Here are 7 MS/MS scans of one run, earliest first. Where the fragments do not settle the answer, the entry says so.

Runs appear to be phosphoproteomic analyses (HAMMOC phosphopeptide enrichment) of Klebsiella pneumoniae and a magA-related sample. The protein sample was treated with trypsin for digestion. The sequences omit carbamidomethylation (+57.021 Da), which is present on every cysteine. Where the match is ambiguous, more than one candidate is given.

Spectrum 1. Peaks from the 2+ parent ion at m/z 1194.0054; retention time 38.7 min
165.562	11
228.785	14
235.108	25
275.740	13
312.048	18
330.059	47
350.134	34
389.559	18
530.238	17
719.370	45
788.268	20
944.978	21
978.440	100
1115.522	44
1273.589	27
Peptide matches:
#1 ADYADSFTENGTHGSDSVESAAR	0.60
Peak labels:
719.370 y7
978.440 y10
1115.522 y11
1273.589 y13
350.134 b3
235.108 YA internal

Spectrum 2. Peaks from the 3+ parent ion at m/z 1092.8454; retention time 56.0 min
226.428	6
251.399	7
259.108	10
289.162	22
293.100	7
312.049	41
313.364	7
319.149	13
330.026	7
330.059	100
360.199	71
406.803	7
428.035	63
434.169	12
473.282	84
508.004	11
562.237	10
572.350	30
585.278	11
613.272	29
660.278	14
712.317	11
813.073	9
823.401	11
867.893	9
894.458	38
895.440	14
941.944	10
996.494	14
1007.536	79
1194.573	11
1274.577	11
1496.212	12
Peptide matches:
#1 HAQEFPLAIWQTGSGTQSNM[+15.9949]NM[+15.9949]NEVLANR	0.90
Peak labels:
289.162 y2
360.199 y3
473.282 y4
572.350 y5
613.272 b5
823.401 b7
894.458 b8
1007.536 b9
319.149 b3-H2O
585.278 a5

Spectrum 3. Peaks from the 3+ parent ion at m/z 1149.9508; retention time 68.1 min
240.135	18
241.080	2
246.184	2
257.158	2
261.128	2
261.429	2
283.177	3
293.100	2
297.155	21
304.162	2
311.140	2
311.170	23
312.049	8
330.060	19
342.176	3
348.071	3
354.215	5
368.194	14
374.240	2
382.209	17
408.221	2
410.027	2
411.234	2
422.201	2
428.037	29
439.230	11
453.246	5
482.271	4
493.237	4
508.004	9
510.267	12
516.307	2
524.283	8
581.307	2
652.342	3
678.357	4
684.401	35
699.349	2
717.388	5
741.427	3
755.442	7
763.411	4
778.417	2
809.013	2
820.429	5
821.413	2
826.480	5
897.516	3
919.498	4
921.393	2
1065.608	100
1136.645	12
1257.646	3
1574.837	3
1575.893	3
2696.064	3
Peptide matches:
#1 VSTGSLIM[+15.9949]IFEVAGAAPAAAPAQAAAPAAAAPAAAAGVK	0.90
Peak labels:
246.184 y2
374.240 y4
516.307 y6
684.401 y8
755.442 y9
826.480 y10
897.516 y11
1065.608 y13
1136.645 y14
240.135 AAP internal
297.155 PAQ internal
311.170 AAPA internal
342.176 AQAA internal
368.194 APAQ internal
382.209 PAAAA internal
408.221 PAAAP internal
439.230 PAQAA internal
510.267 PAQAAA internal

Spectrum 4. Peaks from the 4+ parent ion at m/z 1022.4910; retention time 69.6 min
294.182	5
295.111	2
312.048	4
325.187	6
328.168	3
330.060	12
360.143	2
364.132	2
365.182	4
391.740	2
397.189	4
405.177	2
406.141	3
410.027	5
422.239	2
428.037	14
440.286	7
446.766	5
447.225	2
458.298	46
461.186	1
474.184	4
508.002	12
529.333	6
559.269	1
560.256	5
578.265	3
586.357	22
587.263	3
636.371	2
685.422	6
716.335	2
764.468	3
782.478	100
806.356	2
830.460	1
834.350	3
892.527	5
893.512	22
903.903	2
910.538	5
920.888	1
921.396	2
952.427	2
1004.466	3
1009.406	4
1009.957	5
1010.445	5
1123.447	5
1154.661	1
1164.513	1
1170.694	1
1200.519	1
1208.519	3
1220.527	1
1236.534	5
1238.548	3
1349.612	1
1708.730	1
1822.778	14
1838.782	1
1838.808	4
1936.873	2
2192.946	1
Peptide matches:
#1 YSMPVPMM[+15.9949]NIINGGEHADNNVDIQEFMIQPVGAPTLK	0.70
#2 YSMPVPMMNIINGGEHADNNVDIQEFM[+15.9949]IQPVGAPTLK	0.10
#3 YSMPVPM[+15.9949]MNIINGGEHADNNVDIQEFMIQPVGAPTLK	0.10
The peaks do not settle the modification site.
Peak labels, assuming the first:
458.298 y4
529.333 y5
586.357 y6
685.422 y7
782.478 y8
391.740 y8 2+
910.538 y9
1154.661 y11
578.265 b5
806.356 b7
1208.519 b22 2+
440.286 y4-H2O
764.468 y8-H2O
892.527 y9-H2O
893.512 y9-NH3
446.766 y9-H2O 2+
364.132 b3-H2O
461.186 b4-H2O
560.256 b5-H2O
921.396 b17-NH3 2+
294.182 PVP internal
325.187 QPV internal
328.168 MPV internal
405.177 QEF internal
422.239 PVGAP internal

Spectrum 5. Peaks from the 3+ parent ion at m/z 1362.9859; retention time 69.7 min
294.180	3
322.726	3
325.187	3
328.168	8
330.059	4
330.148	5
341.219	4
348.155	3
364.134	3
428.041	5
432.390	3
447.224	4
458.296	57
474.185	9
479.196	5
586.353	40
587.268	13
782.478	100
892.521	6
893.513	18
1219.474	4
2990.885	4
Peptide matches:
#1 YSMPVPM[+15.9949]MNIINGGEHADNNVDIQEFMIQPVGAPTLK	0.25
#2 YSMPVPMM[+15.9949]NIINGGEHADNNVDIQEFMIQPVGAPTLK	0.20
#3 YSMPVPMMNIINGGEHADNNVDIQEFM[+15.9949]IQPVGAPTLK	0.10
The peaks do not settle the modification site.
Peak labels, assuming the first:
458.296 y4
586.353 y6
782.478 y8
479.196 b4
892.521 y9-H2O
893.513 y9-NH3
364.134 b3-H2O
294.180 PVP internal
325.187 QPV internal
328.168 MPV internal
341.219 NII internal

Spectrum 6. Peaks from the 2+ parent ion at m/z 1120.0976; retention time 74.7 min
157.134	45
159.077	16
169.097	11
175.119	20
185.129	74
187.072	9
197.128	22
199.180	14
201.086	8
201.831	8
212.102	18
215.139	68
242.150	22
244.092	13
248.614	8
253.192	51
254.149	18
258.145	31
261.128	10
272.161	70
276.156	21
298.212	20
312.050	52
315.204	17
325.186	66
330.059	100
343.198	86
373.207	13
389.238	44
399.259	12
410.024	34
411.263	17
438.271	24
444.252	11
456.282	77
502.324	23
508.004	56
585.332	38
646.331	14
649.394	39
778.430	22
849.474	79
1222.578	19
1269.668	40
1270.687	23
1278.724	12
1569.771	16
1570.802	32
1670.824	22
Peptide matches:
#1 ALITGITGQDGSYLAEFLLEK	0.99
Peak labels:
276.156 y2
389.238 y3
502.324 y4
649.394 y5
778.430 y6
849.474 y7
1269.668 y11
1569.771 y14
1670.824 y15
185.129 b2
298.212 b3
399.259 b4
456.282 b5
258.145 y2-H2O
438.271 b5-H2O
157.134 a2
254.149 ITG-H2O internal
272.161 ITG internal
373.207 TGIT internal

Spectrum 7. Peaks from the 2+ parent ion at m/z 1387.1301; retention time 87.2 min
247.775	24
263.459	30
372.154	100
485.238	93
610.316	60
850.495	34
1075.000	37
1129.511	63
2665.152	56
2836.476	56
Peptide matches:
#1 [-17.0265]-QYPIVSIEDGLDESDWEGFAYQTK	0.60
Peak labels:
610.316 y5
1129.511 y9
372.154 b3
485.238 b4